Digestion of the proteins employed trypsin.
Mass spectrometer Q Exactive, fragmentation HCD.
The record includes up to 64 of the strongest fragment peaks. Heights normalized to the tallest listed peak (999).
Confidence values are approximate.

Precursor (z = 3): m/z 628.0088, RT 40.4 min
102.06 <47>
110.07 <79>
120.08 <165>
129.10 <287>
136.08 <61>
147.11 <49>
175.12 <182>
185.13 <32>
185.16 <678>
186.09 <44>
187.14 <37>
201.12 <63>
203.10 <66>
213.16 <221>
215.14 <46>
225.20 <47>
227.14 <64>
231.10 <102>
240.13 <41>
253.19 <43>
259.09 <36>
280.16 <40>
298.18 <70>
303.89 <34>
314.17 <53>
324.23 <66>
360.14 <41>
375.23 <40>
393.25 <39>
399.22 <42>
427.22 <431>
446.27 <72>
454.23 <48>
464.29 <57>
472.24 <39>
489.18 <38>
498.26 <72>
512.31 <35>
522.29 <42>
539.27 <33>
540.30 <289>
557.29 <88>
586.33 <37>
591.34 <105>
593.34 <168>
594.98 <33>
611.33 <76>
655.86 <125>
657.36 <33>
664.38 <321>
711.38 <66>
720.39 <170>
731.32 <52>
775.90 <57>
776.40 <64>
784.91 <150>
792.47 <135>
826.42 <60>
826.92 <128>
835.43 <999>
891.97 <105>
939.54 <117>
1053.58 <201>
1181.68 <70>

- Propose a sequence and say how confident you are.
  VITEEEKNFKAFASLR
ID confidence: confident, 99%

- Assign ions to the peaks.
  - Imm-E, 102.06
- Imm-F, 120.08
- y1, 175.12
- a2, 185.16
- int(IT-CO), 187.14
- int(SL), 201.12
- int(TE-CO), 203.10
- b2, 213.16
- int(IT), 215.14
- int(TE), 231.10
- int(EE), 259.09
- int(TEE), 360.14
- y3, 375.23
- y4, 446.27
- b8 2+, 472.24
- int(TEEE), 489.18
- y14 3+, 557.29
- y10 2+, 591.34
- y5, 593.34
- y15 3+, 594.98
- y11 2+, 655.86
- y6, 664.38
- y12-H2O 2+, 711.38
- y12 2+, 720.39
- y13-H2O 2+, 775.90
- y13-NH3 2+, 776.40
- y13 2+, 784.91
- y7, 792.47
- y14-H2O 2+, 826.42
- y14-NH3 2+, 826.92
- y14 2+, 835.43
- y15 2+, 891.97
- y8, 939.54
- y9, 1053.58
- y10, 1181.68